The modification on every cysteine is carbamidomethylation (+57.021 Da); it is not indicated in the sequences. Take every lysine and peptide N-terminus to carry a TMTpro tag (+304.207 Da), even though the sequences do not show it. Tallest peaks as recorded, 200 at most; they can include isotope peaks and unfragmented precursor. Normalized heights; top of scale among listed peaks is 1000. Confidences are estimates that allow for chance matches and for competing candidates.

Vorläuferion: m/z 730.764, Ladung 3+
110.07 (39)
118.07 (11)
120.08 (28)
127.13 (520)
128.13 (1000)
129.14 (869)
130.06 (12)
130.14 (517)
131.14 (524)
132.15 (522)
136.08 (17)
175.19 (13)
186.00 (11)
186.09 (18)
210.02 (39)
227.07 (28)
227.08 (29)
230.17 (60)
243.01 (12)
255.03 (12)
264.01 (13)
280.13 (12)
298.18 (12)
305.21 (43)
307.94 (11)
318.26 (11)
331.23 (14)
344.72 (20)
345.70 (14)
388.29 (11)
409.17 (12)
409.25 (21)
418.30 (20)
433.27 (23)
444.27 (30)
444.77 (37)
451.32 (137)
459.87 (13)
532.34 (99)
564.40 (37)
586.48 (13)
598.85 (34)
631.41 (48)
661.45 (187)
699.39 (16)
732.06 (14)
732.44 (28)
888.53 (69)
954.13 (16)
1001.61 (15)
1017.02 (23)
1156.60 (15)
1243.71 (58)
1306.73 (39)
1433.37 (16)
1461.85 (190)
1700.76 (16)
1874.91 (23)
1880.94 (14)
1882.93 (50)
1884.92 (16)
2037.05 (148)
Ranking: {"GAVVGQAIANGSEAPIK": "probable, 90%"}
PTMs: only the fixed ones
Matched intensity: 77%
Observed mass: 2189.270 Da
Peaks accounted for:
* 451.32 = y(1)+
* 564.40 = y(2)+
* 661.45 = y(3)+
* 331.23 = y(3)++
* 433.27 = b(2)+
* 532.34 = b(3)+
* 631.41 = b(4)+
* 305.21 = cleaved tag
* 127.13 = tag reporter
* 128.13 = tag reporter
* 129.14 = tag reporter
* 130.14 = tag reporter
* 131.14 = tag reporter
* 132.15 = tag reporter

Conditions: Digestion enzyme: trypsin. For these measurements the instrument was Orbitrap Exploris 480. Fragment peaks have been charge-reduced to 1+ wherever their charge could be determined.